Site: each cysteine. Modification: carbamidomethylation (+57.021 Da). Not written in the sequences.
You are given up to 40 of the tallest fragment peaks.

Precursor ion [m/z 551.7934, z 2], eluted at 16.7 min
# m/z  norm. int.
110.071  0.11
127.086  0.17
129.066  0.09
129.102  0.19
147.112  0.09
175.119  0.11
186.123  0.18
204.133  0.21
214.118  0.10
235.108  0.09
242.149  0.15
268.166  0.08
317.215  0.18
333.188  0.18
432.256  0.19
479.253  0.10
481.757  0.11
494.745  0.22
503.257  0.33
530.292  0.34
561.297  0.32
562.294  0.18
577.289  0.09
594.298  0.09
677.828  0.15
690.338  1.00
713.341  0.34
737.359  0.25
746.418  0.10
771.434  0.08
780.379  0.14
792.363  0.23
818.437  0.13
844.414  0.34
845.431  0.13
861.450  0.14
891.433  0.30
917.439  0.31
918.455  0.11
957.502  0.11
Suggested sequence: GALK[Carbamyl]EEVASR, fairly confident, 90%
PTMs: carbamylation on K4; Precursor error: -5.1 ppm; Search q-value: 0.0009; Species: Homo sapiens
Peak labels:
175.119	y1+
333.188	y3+
432.256	y4+
561.297	y5+
690.338	y6+
129.066	b2+
242.149	b3+
844.414	y7-NH3+
957.502	y8-NH3+
479.253	y8-NH3++

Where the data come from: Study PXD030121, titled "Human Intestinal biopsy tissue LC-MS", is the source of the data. The sample comes from Homo sapiens. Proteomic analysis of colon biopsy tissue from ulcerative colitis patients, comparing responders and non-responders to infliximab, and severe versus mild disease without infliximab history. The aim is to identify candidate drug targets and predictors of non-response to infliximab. The sample: material: colon biopsy tissue; clinical group: severe ulcerative colitis; treatment: none (no infliximab history). Digestion: trypsin. Spectra from Orbitrap Exploris 480, fragmentation method HCD.